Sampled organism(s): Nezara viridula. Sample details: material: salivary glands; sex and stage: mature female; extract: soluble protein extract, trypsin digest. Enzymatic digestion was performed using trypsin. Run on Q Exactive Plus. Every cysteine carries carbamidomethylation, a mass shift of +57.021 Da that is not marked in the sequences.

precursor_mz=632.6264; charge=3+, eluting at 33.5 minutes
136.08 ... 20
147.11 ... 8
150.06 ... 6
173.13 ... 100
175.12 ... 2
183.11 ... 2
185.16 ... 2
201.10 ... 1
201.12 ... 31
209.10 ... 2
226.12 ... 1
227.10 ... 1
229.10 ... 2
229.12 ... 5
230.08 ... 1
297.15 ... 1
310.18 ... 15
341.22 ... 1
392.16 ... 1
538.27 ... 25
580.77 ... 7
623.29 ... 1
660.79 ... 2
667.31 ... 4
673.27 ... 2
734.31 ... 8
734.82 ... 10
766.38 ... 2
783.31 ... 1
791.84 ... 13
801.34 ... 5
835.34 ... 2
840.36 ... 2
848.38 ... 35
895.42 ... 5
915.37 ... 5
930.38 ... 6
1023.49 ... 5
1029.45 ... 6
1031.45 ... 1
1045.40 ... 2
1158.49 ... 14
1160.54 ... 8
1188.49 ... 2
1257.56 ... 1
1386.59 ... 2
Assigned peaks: y1 +K at 147.11; y2 +Y at 310.18; y4 +PM at 538.27; y5 +E at 667.31; y6 +V at 766.38; y7 +E at 895.42; y8 +Q at 1023.49; y9 +H at 1160.54; y9^2 at 580.77; y10^2 +C at 660.79; y12^2 +DF at 791.84; y13^2 +I at 848.38; b2 +TV at 201.12; b2-18 at 183.11; a2 at 173.13; int(PM-28) at 201.10; int(EP) at 227.10; int(PM) at 229.10; int(ID) at 229.12; int(PMY) at 392.16; immonium Y at 136.08
Candidates, best first:
#1 TVIDFCHQEVEPMYK [0.99]
Molecular formula: C84H126N20O26S2
Error: -1.0 ppm
Backbone bonds with an ion: 11 of 14
From protein: ubiquitinyl hydrolase 1 (NEZAVI_LOCUS14940, A0A9P0HT15)
Observed mass: 1894.857 Da
Order not fixed by the main ion series: T1-V2, D4-F5, P12-M13